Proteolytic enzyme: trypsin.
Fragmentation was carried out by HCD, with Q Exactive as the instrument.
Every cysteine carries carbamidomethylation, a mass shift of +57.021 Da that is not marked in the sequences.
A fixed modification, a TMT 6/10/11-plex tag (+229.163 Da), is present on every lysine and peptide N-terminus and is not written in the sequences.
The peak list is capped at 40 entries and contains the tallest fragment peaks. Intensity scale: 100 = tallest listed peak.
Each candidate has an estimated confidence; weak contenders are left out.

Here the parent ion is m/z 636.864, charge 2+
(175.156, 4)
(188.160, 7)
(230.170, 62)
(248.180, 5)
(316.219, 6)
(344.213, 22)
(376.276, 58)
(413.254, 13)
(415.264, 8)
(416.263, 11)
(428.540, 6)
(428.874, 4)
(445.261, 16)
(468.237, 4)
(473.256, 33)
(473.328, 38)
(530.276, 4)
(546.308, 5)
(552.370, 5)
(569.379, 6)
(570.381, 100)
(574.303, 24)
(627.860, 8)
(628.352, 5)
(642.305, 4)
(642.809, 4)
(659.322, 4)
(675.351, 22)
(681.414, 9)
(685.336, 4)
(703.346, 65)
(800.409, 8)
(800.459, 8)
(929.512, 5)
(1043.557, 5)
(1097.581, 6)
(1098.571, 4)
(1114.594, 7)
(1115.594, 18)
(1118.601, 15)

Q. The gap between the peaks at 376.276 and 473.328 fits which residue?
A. Between the peaks lies a gap of 97.052, matching proline (P), for which the residue mass is 97.053.

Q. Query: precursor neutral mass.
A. Computed: 1271.713 Da. Method: (m/z − 1.00728) × 2.

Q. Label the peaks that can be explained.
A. 376.28 -> y1+ +K; 473.33 -> y2+ +P; 570.38 -> y3+ +P; 929.51 -> y6+ +ETE; 344.21 -> b1+ +N; 473.26 -> b2+ +E; 574.30 -> b3+ +T; 703.35 -> b4+ +E; 552.37 -> y3-H2O+; 681.41 -> y4-H2O+; 685.34 -> b4-H2O+; 316.22 -> a1+; 445.26 -> a2+; 546.31 -> a3+; 675.35 -> a4+; 627.86 -> p-H2O++; 628.35 -> p-NH3++; 230.17 -> whole tag

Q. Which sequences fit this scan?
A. NETEPPK
Match probability: 0.99

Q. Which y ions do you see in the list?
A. y1, y2, y3 and y6.

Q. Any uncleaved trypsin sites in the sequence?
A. No missed sites.

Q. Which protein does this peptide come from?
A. Ribosome quality control complex subunit NEMF (NEMF, O60524), residues 433 to 439.

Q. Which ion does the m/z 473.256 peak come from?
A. Assignment for m/z 473.256: b2+, i.e. the first 2 residues (NE), charge 1+.